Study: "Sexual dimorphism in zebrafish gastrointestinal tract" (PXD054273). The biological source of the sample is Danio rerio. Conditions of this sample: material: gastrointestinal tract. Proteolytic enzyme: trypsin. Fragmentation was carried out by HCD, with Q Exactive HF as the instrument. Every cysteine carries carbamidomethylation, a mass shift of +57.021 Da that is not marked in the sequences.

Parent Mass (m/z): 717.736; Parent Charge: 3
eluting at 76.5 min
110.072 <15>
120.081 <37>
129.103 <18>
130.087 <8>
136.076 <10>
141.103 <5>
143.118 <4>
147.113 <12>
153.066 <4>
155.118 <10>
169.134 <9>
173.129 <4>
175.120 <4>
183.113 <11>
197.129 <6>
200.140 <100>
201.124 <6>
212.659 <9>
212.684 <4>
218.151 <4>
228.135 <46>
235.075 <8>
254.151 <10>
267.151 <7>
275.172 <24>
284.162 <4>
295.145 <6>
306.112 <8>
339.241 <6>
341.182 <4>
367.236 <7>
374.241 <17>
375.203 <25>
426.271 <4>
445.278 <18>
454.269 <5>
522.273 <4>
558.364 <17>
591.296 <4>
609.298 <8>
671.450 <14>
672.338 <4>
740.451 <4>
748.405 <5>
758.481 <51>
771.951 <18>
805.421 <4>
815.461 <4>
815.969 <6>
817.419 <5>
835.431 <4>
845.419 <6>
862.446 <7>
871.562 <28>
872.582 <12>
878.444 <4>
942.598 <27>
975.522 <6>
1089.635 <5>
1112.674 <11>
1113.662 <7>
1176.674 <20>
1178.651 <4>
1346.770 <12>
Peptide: NIFFSPVGISM[+15.9949]ALSLLAVGAK (99%)
Mods: oxidation on M11; Neutral mass: 2150.186 Da; Order not fixed by the main ion series: N1-I2, P6-V7
Peak identities:
* 147.11 = y1
* 218.15 = y2
* 275.17 = y3
* 374.24 = y4
* 445.28 = y5
* 558.36 = y6
* 671.45 = y7
* 758.48 = y8
* 871.56 = y9
* 942.60 = y10
* 1089.64 = y11
* 1176.67 = y12
* 1346.77 = y14
* 771.95 = y16^2
* 815.46 = y17^2
* 228.14 = b2
* 375.20 = b3
* 522.27 = b4
* 609.30 = b5
* 805.42 = b7
* 862.45 = b8
* 975.52 = b9
* 129.10 = y1-H2O
* 130.09 = y1-NH3
* 201.12 = y2-NH3
* 1112.67 = y12-CH4SO
* 591.30 = b5-H2O
* 845.42 = b8-NH3
* 200.14 = a2
* 169.13 = int. PV-CO
* 197.13 = int. PV
* 235.08 = int. SM[+15.9949]
* 254.15 = int. PVG
* 267.15 = int. FF-CO
* 284.16 = int. SPV
* 295.15 = int. FF
* 306.11 = int. SM[+15.9949]A
* 341.18 = int. SPVG
* 367.24 = int. PVGI
* 454.27 = int. PVGIS
* 120.08 = imm F
* 815.97 = y17^2 isotope